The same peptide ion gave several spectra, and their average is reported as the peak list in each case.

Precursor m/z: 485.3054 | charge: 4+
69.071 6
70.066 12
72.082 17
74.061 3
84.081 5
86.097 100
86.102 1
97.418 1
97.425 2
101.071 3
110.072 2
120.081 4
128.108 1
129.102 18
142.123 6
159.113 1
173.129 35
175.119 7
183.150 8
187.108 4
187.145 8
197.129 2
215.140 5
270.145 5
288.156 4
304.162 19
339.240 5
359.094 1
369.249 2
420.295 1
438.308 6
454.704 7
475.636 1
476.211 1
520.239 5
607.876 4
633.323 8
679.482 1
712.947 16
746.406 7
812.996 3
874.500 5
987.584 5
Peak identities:
- 175.12: y1
- 304.16: y2
- 520.24: y4
- 633.32: y5
- 746.41: y6
- 874.50: y7
- 987.58: y8
- 607.88: y10++
- 712.95: y12++
- 475.64: y12+++
- 813.00: y14++
- 215.14: b2
- 197.13: b2-H2O
- 187.15: a2
- 159.11: int(VS-CO)
- 187.11: int(VS)
- 270.15: int(TVS-H2O)
- 288.16: int(TVS)
- 339.24: int(PLK)
- 438.31: int(PLKV)
- 679.48: int(PLKVLK)
- 70.07: immonium P
- 72.08: immonium V
- 74.06: immonium T
- 84.08: immonium K-NH3
- 86.10: immonium L/I
Top hit: ITVSIPLKVLKILTDER
Conf.: 99%
Modifications: none | Molecular formula: C89H160N22O25 | Backbone bonds with an ion: 11 of 16

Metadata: The sample was sourced from Escherichia coli. Note that fragmentation was by HCD.